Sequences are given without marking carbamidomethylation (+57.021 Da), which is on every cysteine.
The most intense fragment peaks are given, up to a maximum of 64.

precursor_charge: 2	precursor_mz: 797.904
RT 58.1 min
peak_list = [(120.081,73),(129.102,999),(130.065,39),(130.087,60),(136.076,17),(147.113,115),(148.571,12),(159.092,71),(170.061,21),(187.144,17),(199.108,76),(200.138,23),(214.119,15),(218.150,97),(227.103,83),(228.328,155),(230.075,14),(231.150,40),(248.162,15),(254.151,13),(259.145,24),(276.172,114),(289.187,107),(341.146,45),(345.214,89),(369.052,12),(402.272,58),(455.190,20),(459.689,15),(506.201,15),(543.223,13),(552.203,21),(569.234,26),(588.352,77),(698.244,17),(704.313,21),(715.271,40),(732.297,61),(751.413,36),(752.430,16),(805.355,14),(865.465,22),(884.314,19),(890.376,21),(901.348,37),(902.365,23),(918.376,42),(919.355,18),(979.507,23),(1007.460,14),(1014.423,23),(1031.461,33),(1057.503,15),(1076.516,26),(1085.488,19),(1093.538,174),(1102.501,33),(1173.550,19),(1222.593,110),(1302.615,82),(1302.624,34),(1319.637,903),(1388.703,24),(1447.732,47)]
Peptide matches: {"FKPENNNYWLAAK": 0.99}
Calculated monoisotopic mass: 1593.7940 Da | Matched intensity: 79% | Bond coverage: 12 of 12 | From protein: PilC2 (pilC2, B6SE68) | Residues: 767-779 | Species: Kingella kingae | Order taken from the database: none
Ions assigned: 129.10: y1-H2O | 1319.64: y11 | 1093.54: y9 | 147.11: y1 | 276.17: b2 | 1222.59: y10 | 289.19: y3 | 218.15: y2 | 227.10: internal PE | 1302.62: y11-NH3 | 588.35: y5 | 199.11: internal PE-CO | 120.08: Imm-F | 159.09: Imm-W | 732.30: internal PENNNY | 130.09: y1-NH3 | 402.27: y4 | 1447.73: y12 | 341.15: internal PEN | 751.41: y6 | 569.23: internal PENNN | 1076.52: y9-NH3 | 259.15: b2-NH3 | 979.51: y8 | 200.14: y2-H2O | 865.47: y7 | 455.19: internal PENN | 136.08: Imm-Y | 506.20: internal NNNY | 1007.46: b8

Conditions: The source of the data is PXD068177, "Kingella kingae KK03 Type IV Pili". Taxon: Kingella kingae PYKK081. Sample details: strain: KK03; genotype: wild type; material: purified type IV pili; medium: chocolate agar. Cleaved with trypsin. The spectra were recorded on Orbitrap Exploris 480.